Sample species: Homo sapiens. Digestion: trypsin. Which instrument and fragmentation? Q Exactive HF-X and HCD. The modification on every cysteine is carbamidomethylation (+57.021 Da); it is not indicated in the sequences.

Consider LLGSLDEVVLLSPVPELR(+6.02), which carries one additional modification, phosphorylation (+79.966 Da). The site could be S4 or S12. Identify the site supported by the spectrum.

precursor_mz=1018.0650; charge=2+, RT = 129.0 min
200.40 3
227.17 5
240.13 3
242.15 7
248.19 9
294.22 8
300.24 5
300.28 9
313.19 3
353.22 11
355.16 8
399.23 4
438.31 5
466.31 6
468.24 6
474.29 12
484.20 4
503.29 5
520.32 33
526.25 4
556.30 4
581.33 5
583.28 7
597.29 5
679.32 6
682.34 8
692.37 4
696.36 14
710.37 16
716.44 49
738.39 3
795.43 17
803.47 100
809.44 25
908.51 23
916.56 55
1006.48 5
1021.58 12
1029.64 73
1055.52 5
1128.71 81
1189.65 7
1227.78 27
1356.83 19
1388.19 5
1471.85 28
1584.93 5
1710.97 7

Ion(s) y(7) at 803.47, y(9) at 1029.64 and y(10) at 1128.71: match for S4, no match for S12. The peptide is LLGS(+79.97)LDEVVLLSPVPELR(+6.02), with the modification on S4.

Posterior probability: 99%
Ions assigned:
| m/z | ion |
|---|---|
| 803.47 | y(7) |
| 1128.71 | y(10) |
| 1029.64 | y(9) |
| 916.56 | y(8) |
| 716.44 | y(6) |
| 520.32 | y(4) |
| 1471.85 | y(13) |
| 1227.78 | y(11) |
| 809.44 | b(8)-H3PO4 |
| 908.51 | b(9)-H3PO4 |
| 1356.83 | y(12) |
| 710.37 | b(7)-H3PO4 |
| 1021.58 | b(10)-H3PO4 |
| 353.22 | b(4)-H3PO4 |
| 294.22 | y(2) |
| 1710.97 | y(16)-H3PO4 |
| 466.31 | b(5)-H3PO4 |
| 227.17 | b(2) |
| 581.33 | b(6)-H3PO4 |
| 503.29 | y(4)-NH3 |
| 1584.93 | y(14) |